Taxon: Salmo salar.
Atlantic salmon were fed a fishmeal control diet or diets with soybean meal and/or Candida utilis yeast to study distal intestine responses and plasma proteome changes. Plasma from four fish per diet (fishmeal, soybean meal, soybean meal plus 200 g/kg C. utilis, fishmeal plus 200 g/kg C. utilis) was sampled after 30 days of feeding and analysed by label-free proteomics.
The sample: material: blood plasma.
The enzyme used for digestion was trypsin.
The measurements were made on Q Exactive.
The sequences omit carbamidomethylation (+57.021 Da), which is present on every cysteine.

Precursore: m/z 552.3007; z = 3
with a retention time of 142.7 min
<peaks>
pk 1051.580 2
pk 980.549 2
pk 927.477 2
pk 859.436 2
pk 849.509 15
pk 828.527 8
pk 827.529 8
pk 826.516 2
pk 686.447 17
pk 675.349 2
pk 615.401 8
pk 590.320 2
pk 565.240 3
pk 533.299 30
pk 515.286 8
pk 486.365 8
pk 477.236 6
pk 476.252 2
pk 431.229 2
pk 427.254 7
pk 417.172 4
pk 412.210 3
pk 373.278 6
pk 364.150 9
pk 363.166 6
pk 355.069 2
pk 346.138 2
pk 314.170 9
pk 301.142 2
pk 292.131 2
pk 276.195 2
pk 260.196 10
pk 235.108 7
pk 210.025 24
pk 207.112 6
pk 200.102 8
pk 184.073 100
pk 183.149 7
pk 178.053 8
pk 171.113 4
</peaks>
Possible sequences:
1. GIAQYAAMYAEILLK	almost certain, 99%
Mass error: +0.2 ppm
Explained intensity: 33%
Bond coverage: 9 of 14
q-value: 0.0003
Protein match: Apolipoprotein B-100 (LOC106571178, A0A1S3M854)
Protein's organism: Salmo salar
Measured neutral mass: 1653.880 Da
Ion assignments:
171.113: b2
260.196: y2
314.170: AEI internal
346.138: YAE-H2O internal
363.166: AQY internal
364.150: YAE internal
373.278: y3
427.254: AEIL internal
476.252: IAQY internal
477.236: YAEI internal
486.365: y4
615.401: y5
675.349: b7
686.447: y6
849.509: y7
980.549: y8
1051.580: y9